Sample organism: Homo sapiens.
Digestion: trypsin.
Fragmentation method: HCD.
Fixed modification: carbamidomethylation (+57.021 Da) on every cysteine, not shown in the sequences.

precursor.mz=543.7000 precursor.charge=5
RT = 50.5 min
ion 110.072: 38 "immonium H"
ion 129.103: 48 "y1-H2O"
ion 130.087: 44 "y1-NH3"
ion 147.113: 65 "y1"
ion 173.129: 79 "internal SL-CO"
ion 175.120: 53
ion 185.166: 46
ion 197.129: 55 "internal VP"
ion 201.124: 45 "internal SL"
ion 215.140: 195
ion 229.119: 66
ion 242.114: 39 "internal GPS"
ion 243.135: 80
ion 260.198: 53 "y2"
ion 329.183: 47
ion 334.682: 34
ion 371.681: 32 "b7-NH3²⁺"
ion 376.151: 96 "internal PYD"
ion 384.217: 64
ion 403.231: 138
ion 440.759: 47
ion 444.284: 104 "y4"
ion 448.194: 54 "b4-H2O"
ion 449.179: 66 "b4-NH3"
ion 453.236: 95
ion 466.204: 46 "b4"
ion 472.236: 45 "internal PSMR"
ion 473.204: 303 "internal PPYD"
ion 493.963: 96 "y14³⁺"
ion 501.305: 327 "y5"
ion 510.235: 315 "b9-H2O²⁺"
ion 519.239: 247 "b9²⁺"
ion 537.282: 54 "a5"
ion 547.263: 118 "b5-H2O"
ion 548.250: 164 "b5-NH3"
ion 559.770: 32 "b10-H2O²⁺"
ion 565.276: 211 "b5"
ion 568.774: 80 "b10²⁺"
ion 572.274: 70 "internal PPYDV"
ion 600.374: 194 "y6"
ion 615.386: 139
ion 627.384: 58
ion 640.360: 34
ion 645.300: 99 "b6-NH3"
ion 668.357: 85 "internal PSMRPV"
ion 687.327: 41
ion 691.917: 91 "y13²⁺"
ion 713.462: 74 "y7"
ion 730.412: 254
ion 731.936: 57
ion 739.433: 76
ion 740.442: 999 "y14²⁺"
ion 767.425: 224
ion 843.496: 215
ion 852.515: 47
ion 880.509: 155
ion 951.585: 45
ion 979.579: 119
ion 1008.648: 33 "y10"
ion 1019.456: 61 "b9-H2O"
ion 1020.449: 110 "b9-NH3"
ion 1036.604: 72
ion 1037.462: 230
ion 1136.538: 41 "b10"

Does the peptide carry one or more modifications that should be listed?
No reportable modification.

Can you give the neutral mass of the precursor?
By the relation M = (m/z − 1.00728) × 5, M is 2713.464 Da.

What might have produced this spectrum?
QAEHVPPYDVVPSMRPVVLVGPSLK
Confidence: 99%

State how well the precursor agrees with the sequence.
The calculated m/z is 543.6998, so the error is +0.4 ppm.

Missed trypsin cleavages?
No, none.